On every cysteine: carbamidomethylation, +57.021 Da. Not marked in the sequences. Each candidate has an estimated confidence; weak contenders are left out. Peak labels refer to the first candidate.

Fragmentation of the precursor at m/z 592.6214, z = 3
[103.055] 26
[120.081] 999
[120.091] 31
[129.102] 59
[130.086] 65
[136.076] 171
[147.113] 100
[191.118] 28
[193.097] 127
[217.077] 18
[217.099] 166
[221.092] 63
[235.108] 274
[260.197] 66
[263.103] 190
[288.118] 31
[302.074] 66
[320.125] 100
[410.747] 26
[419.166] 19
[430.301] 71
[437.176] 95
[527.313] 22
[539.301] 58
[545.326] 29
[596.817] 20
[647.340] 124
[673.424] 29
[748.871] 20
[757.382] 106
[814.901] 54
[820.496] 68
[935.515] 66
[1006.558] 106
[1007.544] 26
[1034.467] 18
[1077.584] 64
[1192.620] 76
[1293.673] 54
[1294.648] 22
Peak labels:
y1: 147.113
y2: 260.197
y4: 430.301
y5: 545.326
y6: 673.424
y7: 820.496
y7++: 410.747
y8: 935.515
y9: 1006.558
y10: 1077.584
y10++: 539.301
y11: 1192.620
y11++: 596.817
y12: 1293.673
y12++: 647.340
y14++: 757.382
y15++: 814.901
b2: 263.103
b3: 320.125
y1-H2O: 129.102
y1-NH3: 130.086
y5-H2O: 527.313
y14-NH3++: 748.871
a2: 235.108
internal GY-CO: 193.097
internal GY: 221.092
internal TDA: 288.118
imm F: 120.081
imm Y: 136.076
Candidates:
1. FDGYTDAADFKDGLLK | very strong, 99%
Calculated monoisotopic mass: 1774.8414 Da
Precursor error: +0.6 ppm
Bonds covered: 14 of 15
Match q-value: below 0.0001
Source protein: Fructosamine deglycase (BSQ50_11620, A0A3Q8D1D1)
Order not fixed by the main ion series: G13-L14

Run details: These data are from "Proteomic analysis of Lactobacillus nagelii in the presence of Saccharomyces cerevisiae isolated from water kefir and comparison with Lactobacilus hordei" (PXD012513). The sample: organism: Liquorilactobacillus hordei; strain: TMW 1.1822; material: whole culture cells; treatment: none (single culture); time: 10 hour; medium: water kefir medium. Cleavage enzyme: trypsin. Recorded with HCD fragmentation (instrument: Q Exactive HF).